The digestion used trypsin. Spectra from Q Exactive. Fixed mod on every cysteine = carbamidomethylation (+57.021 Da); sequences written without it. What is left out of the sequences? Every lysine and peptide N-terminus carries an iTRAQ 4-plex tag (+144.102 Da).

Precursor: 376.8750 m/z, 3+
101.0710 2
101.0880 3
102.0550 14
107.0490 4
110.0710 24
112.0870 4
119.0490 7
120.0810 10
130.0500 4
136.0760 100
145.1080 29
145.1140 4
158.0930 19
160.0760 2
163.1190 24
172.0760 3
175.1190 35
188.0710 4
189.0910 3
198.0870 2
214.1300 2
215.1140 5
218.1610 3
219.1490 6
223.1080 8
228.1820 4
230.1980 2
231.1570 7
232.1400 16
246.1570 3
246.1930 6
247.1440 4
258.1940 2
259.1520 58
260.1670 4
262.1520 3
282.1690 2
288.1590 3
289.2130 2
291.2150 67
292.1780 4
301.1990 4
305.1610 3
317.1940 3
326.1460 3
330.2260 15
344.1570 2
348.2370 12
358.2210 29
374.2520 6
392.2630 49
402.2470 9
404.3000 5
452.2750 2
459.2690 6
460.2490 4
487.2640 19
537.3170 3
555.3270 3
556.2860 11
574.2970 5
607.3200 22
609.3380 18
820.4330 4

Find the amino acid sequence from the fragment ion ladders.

Charge 3+ and m/z 376.8750 put the neutral mass of the precursor at 1127.603 Da.

Reading from the C-terminal end, the y series starts at water plus a proton (19.018):
y1 291.2150: +272.1972 = K(+144.10)
y2 392.2630: +101.0480 = T
y3 555.3270: +163.0640 = Y
Interval from the last y ion to the full peptide (MH+): 573.28 = residues not identified by this step

With a proton (1.007) as the starting point, the b ladder from the N-terminus reads:
b1 259.1520: +258.1447 = N with the terminal +144.10
b2 358.2210: +99.0690 = V
b3 487.2640: +129.0430 = E
b4 574.2970: +87.0330 = S
From the last b ion to the whole peptide (MH+, less water): 536.30 = residues not identified by this step

We match the spectrum to NVESYTK, calculated mass 1127.607 Da.

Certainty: 99%
Peak annotations:
mz,ion
136.0760,Imm-Y
291.2150,y1
259.1520,b1
392.2630,y2
145.1080,intact tag
358.2210,b2
487.2640,b3
330.2260,a2
102.0550,Imm-E
556.2860,b4-18
231.1570,a1
374.2520,y2-18
459.2690,a3
574.2970,b4
537.3170,y3-18
555.3270,y3